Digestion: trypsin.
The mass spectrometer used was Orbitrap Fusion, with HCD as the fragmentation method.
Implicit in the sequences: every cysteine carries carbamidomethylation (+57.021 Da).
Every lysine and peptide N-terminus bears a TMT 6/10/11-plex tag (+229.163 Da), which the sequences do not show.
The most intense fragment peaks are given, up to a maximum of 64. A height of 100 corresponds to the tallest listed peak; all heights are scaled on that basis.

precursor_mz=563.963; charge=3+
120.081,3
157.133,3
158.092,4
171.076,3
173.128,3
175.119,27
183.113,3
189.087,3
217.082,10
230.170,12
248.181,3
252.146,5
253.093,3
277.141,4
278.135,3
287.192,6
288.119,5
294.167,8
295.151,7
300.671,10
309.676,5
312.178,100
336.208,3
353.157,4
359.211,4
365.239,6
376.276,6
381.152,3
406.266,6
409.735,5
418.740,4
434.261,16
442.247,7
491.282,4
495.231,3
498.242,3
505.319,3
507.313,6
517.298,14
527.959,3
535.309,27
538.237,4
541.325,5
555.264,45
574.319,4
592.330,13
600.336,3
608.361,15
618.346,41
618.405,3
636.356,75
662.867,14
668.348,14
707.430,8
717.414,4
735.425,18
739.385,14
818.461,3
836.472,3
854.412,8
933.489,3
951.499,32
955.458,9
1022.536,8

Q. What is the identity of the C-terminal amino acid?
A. Arginine (R)

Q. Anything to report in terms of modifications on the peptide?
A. No modification to report.

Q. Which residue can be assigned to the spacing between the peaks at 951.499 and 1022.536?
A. Gap 71.037: alanine (A), residue mass 71.037.

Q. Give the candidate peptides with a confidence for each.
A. GFTTVTDAIGADHR [0.99]

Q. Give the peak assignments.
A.
y2: 312.178
b4: 636.356
y5: 555.264
b4-18: 618.346
b7: 951.499
y1: 175.119
b3: 535.309
b5: 735.425
b2: 434.261
a4: 608.361
y7: 739.385
y6: 668.348
b3-18: 517.298
tag ion: 230.170
internal-TD: 217.082
y9: 955.458
y8: 854.412
y2-18: 294.167
b8: 1022.536
a5: 707.430
y2-17: 295.151
b1: 287.192
a2: 406.266
a3: 507.313
internal-TDA: 288.119
b5-18: 717.414
y5-17: 538.237
y1-17: 158.092
b6-18: 818.461
F immonium: 120.081
y4: 498.242
y5^2: 278.135
internal-DH: 253.093
b6: 836.472
b7-18: 933.489
internal-GADH: 381.152
internal-TD-28: 189.087